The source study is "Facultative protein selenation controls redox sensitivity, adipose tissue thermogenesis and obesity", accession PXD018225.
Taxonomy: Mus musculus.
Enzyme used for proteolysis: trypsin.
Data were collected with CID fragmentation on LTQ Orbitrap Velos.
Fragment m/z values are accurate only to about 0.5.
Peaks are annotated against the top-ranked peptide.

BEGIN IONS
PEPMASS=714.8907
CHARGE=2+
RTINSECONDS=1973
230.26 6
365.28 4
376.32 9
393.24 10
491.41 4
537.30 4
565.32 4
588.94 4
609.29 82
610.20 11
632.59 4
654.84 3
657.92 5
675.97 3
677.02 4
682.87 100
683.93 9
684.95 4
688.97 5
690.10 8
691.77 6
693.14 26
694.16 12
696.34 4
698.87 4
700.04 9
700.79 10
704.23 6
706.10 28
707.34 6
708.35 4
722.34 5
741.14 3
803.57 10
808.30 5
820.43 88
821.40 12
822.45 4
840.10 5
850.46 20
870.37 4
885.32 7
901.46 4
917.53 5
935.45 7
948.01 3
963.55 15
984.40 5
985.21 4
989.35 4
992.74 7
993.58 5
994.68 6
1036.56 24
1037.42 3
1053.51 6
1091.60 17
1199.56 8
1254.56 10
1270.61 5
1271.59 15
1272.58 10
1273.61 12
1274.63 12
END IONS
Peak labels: [(365.28, "a1"), (393.24, "b1"), (609.29, "b3"), (610.20, "b3 isotope"), (706.10, "precursor-H2O(2+)"), (722.34, "b4"), (820.43, "y6"), (821.40, "y6 isotope"), (850.46, "b5"), (917.53, "y7-H2O"), (935.45, "y7"), (963.55, "b6"), (1036.56, "y8"), (1037.42, "y8 isotope"), (1091.60, "b7"), (1254.56, "b8")]
Match: (+229.16)-YTDIQLQYR
Confidence: 0.99
Next best: none close
Modified residues: a TMT 6/10/11-plex tag on the N-terminus
Calculated mass: 1427.7612 Da
Precursor mass error: +4.0 ppm
Backbone bonds with an ion: 8 of 8
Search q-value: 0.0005
Source protein: Teneurin-4 (Tenm4, Q3UHK6)
Species: Mus musculus